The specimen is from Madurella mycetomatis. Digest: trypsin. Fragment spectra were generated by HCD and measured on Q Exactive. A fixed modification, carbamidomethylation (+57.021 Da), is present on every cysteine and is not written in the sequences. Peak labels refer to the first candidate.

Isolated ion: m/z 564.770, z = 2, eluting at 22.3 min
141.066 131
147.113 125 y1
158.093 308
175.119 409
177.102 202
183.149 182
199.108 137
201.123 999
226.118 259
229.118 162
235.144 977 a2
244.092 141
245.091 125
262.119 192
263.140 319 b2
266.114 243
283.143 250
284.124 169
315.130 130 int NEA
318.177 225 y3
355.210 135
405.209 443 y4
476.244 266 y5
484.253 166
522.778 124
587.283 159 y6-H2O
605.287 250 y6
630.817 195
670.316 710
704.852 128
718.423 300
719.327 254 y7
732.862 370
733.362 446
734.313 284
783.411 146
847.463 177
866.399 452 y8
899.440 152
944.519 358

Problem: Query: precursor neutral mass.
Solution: The m/z less the proton mass (1.00728), all multiplied by 2, is 1127.525 Da.

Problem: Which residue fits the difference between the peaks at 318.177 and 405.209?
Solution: Difference 87.032, in line with serine (S) (residue mass 87.032).

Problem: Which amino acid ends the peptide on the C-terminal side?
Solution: Lysine, written K.

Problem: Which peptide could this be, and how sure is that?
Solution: VYFNEASGNK
Certainty: firm
Also possible: n/a

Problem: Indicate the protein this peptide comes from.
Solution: Tubulin beta chain (MMYC01_208387, A0A175W1F8), residues 49 to 58 (not unique: other genes encoding it, 1).

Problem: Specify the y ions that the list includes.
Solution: y1, y3, y4, y5, y6, y7 and y8.